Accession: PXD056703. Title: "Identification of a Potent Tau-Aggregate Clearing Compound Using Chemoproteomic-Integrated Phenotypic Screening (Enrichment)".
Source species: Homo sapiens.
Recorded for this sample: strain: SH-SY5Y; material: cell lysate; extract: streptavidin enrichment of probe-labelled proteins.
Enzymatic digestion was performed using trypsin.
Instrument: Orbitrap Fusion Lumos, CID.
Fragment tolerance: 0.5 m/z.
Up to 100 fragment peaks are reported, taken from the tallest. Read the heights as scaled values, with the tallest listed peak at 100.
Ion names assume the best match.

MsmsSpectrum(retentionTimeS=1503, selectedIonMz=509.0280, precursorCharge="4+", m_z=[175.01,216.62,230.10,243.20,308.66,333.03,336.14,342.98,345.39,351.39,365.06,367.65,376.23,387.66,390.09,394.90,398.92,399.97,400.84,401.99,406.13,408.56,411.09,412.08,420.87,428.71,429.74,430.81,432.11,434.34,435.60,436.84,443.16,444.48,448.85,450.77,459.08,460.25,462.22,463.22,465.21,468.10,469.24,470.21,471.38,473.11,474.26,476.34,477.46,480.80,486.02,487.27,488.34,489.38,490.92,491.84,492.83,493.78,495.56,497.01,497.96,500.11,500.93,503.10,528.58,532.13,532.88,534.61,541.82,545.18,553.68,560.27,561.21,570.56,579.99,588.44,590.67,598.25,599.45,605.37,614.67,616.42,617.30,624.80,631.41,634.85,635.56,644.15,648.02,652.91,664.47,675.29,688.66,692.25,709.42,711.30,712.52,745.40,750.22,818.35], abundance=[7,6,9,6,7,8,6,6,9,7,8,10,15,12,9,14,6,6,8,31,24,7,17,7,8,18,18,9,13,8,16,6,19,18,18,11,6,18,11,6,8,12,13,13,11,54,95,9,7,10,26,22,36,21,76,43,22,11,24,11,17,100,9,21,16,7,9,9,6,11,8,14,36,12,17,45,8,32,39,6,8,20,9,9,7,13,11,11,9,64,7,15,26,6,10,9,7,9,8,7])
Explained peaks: 175.01 [y1+ +R]; 432.11 [y3+ +QE]; 561.21 [y4+ +E]; 818.35 [y6+ +EQ]; 652.91 [y8++ +EK(tmt)]; 709.42 [y9++ +L]; 487.27 [b2+ +EK(tmt)]; 616.42 [b3+ +E]; 469.24 [b2-H2O+]; 598.25 [b3-H2O+]; 588.44 [y7++ or a3+]; 599.45 [b6-H2O++ or b3-NH3+]; 617.30 [b3+ iso1]
Putative peptide: EK(tmt)ELEK(tmt)EQEQER, confident
Elemental formula: C80[13C]8H147N21[15N]2O31; Calculated mass: 2032.0842 Da; Explained intensity: 19%; Bond coverage: 7 of 11; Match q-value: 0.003; Organism: Homo sapiens